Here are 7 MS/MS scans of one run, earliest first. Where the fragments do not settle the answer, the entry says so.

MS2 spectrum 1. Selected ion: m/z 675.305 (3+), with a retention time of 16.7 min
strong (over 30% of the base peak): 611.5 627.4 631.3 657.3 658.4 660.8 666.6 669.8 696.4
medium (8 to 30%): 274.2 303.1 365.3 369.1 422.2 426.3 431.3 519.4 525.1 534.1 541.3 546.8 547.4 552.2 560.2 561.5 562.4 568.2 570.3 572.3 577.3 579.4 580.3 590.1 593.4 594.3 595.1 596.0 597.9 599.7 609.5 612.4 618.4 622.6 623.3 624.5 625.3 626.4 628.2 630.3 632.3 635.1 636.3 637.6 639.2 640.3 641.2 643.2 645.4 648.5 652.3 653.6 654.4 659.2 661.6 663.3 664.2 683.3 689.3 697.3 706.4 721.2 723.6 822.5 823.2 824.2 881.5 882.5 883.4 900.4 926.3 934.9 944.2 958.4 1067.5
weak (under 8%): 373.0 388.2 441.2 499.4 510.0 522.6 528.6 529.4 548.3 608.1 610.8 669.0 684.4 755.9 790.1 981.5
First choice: HSGSGH[Oxidation]GHGQGQGQAGHQQR [80%]
Peak assignments:
  303.1 y2
  369.1 b4
  426.3 b5
  431.3 y3
  441.2 y8++
  499.4 b11-H2O++
  568.2 y4
  572.3 b12++
  579.4 b6
  597.9 y11++
  625.3 y5
  626.4 y12++
  636.3 b7
  696.4 y6
  723.6 y14++
  881.5 y8
  882.5 y8 iso1
  900.4 y18++
  944.2 y19++
  958.4 b10

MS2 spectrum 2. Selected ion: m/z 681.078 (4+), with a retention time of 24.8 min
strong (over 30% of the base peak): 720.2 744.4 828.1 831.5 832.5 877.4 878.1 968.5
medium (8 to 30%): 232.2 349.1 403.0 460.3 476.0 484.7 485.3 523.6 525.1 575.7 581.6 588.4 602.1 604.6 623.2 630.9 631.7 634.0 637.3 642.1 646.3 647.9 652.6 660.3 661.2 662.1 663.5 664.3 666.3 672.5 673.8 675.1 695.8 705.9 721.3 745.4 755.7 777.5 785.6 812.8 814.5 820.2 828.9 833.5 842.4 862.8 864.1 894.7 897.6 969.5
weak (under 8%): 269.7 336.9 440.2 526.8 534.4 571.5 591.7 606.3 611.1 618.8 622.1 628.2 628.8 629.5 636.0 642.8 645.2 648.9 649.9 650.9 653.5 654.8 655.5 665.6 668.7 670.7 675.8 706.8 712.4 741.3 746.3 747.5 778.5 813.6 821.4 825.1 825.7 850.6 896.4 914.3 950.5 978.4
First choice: DRPRQ[Deamidated]PSPSQSSDSQVHSGVQVEGR [40%] or DRPRQPSPSQSSDSQ[Deamidated]VHSGVQVEGR [25%] or DRPRQPSPSQ[Deamidated]SSDSQVHSGVQVEGR [15%]
Positional isomers that this scan does not fully resolve.
Peak assignments under the best match:
  232.2 y2
  460.3 y4
  588.4 y5
  637.3 b5-NH3
  642.1 y12++
  720.2 b13++
  744.4 y7
  745.4 y7 iso1
  828.1 b15++
  831.5 y8
  832.5 y8 iso1
  850.6 y16++
  877.4 b16++
  950.5 y9-H2O
  968.5 y9

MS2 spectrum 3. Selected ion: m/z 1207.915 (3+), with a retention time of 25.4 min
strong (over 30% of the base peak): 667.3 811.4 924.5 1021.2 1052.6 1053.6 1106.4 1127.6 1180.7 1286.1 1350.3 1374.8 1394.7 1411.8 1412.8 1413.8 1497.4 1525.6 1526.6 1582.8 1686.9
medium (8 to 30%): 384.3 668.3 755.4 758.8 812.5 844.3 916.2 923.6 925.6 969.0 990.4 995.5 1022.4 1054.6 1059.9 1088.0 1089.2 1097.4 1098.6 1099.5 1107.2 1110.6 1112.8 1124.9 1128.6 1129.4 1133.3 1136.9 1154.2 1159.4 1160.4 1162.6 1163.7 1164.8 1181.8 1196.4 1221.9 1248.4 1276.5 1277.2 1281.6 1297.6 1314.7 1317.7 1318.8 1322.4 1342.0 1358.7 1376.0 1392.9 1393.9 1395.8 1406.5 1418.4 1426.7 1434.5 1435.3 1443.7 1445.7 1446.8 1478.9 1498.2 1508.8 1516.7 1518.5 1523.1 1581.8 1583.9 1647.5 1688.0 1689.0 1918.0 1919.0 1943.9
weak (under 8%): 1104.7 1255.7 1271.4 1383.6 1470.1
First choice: GSNGIKGH[Oxidation]RGFP[Oxidation]GNP[Oxidation]GPP[Oxidation]GSP[Oxidation]GAAGHQGAIGSP[Oxidation]GPAGPR [70%]
Peak assignments:
  384.3 b8++
  667.3 y7
  668.3 y7 iso1
  811.4 y9
  812.5 y9 iso1
  844.3 y19++
  916.2 y21++ or b19-H2O++
  923.6 b9
  924.5 y10
  925.6 y10 iso1
  995.5 y11
  1021.2 y23++
  1052.6 y12
  1089.2 b23++
  1106.4 y25++
  1110.6 b11-NH3
  1124.9 b24++
  1127.6 b11
  1128.6 b11 iso1
  1162.6 y13-H2O
  1180.7 y13
  1181.8 y13 iso1
  1221.9 b26++
  1248.4 y28++
  1297.6 b13
  1317.7 y14
  1318.8 y14 iso1
  1350.3 y30++
  1374.8 y15
  1383.6 a14
  1394.7 b14-NH3
  1395.8 b14-NH3 iso1
  1406.5 b30++
  1411.8 b14
  1412.8 b14 iso1
  1445.7 y16
  1446.8 y16 iso1
  1516.7 y17
  1581.8 b16
  1647.5 b36++
  1686.9 y19
  1688.0 y19 iso1
  1918.0 b20-H2O
  1943.9 y22

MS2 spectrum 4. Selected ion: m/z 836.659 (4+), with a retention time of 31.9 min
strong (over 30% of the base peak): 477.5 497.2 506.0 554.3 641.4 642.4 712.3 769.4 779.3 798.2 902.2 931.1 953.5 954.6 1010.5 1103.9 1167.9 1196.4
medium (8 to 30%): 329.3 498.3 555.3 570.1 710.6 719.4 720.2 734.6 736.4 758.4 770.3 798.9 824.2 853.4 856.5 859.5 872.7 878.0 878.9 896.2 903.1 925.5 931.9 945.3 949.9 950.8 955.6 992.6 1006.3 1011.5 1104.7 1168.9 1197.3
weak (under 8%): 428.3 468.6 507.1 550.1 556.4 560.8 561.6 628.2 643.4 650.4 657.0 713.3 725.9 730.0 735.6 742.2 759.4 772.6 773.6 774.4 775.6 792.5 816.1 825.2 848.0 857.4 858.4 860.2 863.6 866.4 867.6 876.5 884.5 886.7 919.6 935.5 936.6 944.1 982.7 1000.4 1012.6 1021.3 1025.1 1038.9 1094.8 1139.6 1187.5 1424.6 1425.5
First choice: GIKGHRGFSGLQGPP[Oxidation]GSP[Oxidation]GSP[Oxidation]GEQGPSGASGPAGPR [35%]
Peak assignments:
  329.3 y3
  477.5 y11++
  497.2 y5
  498.3 y5 iso1
  506.0 y12++
  554.3 y6
  555.3 y6 iso1
  570.1 y13++
  641.4 y7
  642.4 y7 iso1
  712.3 y8
  713.3 y8 iso1
  719.4 y16++
  769.4 y9
  770.3 y9 iso1
  848.0 y19++
  853.4 b8
  856.5 y10
  857.4 y10 iso1
  931.1 b30+++
  935.5 y11-H2O
  949.9 b31+++
  953.5 y11
  1010.5 y12
  1011.5 y12 iso1
  1103.9 b23++
  1167.9 b24++
  1196.4 b25++

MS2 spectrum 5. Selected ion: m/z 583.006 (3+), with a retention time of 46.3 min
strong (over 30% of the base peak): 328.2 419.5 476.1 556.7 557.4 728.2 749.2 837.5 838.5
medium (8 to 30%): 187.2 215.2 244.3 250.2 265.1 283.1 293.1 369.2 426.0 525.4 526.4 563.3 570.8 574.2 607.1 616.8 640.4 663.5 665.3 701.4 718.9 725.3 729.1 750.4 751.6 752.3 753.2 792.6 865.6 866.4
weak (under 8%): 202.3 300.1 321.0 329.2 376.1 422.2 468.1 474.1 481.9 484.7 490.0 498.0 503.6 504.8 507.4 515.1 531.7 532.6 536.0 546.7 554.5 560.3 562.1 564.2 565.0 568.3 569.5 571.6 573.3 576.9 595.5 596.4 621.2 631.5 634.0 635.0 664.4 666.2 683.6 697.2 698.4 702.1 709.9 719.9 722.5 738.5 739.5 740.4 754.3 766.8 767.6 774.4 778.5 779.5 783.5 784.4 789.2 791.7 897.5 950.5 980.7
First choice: YEEIVK[Label:13C(6)]EVSTYIK[Label:13C(6)]K[Label:13C(6)] [99%]
Monoisotopic mass: 1745.9949 Da
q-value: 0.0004
Residues whose order the peaks leave open: K6-E7, S9-T10, Y11-K14
Peak assignments:
  265.1 a2
  293.1 b2
  422.2 b3
  426.0 y7++
  557.4 y9++
  563.3 y4
  564.2 y4 iso1
  607.1 y10++
  663.5 y11++
  665.3 b11-H2O++
  728.2 y12++
  751.6 y6
  792.6 y13++
  897.5 b7

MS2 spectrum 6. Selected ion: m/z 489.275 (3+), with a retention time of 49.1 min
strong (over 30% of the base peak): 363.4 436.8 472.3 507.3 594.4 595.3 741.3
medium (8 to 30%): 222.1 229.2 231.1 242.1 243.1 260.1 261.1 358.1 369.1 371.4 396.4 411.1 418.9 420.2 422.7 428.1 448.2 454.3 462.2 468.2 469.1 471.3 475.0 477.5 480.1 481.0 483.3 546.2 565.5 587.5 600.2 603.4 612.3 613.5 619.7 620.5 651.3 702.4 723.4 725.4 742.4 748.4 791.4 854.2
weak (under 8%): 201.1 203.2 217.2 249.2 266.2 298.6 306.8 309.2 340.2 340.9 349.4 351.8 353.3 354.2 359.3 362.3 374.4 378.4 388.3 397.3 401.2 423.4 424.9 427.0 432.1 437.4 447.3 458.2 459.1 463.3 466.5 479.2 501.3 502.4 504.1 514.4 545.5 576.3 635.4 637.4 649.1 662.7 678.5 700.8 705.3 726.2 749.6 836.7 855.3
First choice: SK[Label:13C(6)]DFQLFSSPLGK[Label:13C(6)] [99%]
Monoisotopic mass: 1464.8015 Da
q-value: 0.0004
Residues whose order the peaks leave open: S1-K2, F4-Q5, P10-K13
Peak assignments:
  222.1 b2
  309.2 a3
  363.4 b6++
  371.4 y7++
  420.2 y4
  436.8 b7++
  471.3 b8-H2O++
  507.3 y5
  565.5 y10++
  594.4 y6
  595.3 y6 iso1
  612.3 b5
  725.4 b6
  726.2 b6 iso1
  741.3 y7
  742.4 y7 iso1

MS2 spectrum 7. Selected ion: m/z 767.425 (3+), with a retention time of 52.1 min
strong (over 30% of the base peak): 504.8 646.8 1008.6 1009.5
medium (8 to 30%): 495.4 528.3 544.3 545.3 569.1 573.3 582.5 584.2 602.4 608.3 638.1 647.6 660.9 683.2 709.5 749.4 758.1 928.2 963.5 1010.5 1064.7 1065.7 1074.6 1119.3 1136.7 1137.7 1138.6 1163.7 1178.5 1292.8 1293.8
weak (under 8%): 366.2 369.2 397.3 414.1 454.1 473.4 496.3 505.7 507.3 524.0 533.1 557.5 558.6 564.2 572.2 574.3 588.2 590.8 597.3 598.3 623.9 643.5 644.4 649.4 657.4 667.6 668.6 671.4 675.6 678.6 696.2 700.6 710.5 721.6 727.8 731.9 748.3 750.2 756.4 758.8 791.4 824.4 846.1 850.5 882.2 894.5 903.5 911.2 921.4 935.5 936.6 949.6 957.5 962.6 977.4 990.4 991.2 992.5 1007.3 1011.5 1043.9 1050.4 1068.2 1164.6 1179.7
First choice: TLTGK[Label:13C(6)]TITLEVEPSDTIENVK[Label:13C(6)] [99%]
Monoisotopic mass: 2299.2561 Da
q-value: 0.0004
Residues whose order the peaks leave open: T1-K5, T6-I7, T8-E10, P13-D15, T16-I17, N19-V20
Peak assignments:
  366.2 y3
  495.4 y4
  496.3 y4 iso1
  504.8 y9++
  507.3 b5
  582.5 b11++
  608.3 y5 or b6
  638.1 b12-H2O++
  646.8 b12++
  709.5 y6
  710.5 y6 iso1
  721.6 b7
  903.5 b17++
  1008.6 y9
  1009.5 y9 iso1
  1064.7 b10
  1065.7 b10 iso1
  1074.6 b20++
  1137.7 y10
  1138.6 y10 iso1
  1163.7 b11
  1164.6 b11 iso1
  1292.8 b12
  1293.8 b12 iso1

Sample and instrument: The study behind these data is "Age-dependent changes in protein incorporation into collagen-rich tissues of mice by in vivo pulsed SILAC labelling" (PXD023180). The sample comes from Mus musculus. Experimental condition: treatment: pulsed SILAC heavy lysine diet. The protease here was trypsin. Fragmentation used: CID. Fragment masses are of low resolution, good to about 0.5 m/z.